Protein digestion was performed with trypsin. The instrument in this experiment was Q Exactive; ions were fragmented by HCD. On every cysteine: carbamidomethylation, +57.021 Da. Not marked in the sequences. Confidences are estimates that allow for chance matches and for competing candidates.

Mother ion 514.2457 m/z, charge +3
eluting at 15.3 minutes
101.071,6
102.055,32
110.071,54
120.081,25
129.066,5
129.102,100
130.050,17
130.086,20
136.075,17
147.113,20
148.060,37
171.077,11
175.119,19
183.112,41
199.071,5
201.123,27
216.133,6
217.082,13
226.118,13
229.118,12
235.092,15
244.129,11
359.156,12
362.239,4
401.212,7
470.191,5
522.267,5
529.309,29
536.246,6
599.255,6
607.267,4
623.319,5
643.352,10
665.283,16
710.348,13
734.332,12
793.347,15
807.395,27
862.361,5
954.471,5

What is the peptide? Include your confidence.
VEDKDFPSTCSKK, probability 90%

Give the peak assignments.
[(102.055, "imm. E"), (120.081, "imm. F"), (129.102, "y1-H2O"), (130.086, "y1-NH3"), (147.113, "y1"), (201.123, "a2"), (229.118, "b2"), (359.156, "b6-NH3 2+"), (362.239, "y3"), (522.267, "y4"), (623.319, "y5"), (710.348, "y6"), (734.332, "b6"), (807.395, "y7"), (954.471, "y8")]

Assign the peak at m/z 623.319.
At m/z 623.319 the ion is y5, which denotes the last 5 residues (TCSKK), charge 1+.

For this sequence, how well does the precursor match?
We calculate m/z 514.2486, so the error is -5.6 ppm.